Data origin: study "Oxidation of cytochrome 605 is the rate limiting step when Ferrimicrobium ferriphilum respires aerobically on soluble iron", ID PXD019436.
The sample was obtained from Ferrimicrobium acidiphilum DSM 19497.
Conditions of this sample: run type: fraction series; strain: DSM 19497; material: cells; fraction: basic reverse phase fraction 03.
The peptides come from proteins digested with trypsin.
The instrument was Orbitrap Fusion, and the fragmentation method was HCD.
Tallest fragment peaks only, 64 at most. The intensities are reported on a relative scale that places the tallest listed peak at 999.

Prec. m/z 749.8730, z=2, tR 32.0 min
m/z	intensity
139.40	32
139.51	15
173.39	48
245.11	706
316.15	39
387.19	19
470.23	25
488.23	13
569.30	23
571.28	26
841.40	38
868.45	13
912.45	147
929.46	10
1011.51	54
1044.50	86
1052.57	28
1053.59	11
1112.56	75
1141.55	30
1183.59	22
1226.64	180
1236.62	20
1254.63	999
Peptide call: SDLATVADRDPIPE
Assignment confidence: 99%
Modifications: none
Elemental formula: C63H103N17O25
Calculated mass: 1497.7311 Da
Precursor mass error: +0.2 ppm
Share of listed intensity explained: 94%
Cleavages seen: 9 of 13
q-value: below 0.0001
Protein: Acetoin:2,6-dichlorophenolindophenol oxidoreductase subunit alpha (acoA1, A0A0D8FWC0)
Residues: 260-273
Species: Ferrimicrobium acidiphilum
Precursor neutral mass: 1497.731 Da
Termini: one end was not made by the enzyme
Peak assignments: 1254.63 b12, 245.11 y2, 1226.64 a12, 912.45 y8, 1044.50 b10, 1112.56 y10, 1011.51 y9, 316.15 b3, 841.40 y7, 1141.55 b11, 571.28 b11^2, 470.23 b5-H2O, 569.30 b6-H2O, 1183.59 y11, 1236.62 b12-H2O, 387.19 b4, 488.23 b5, 929.46 b9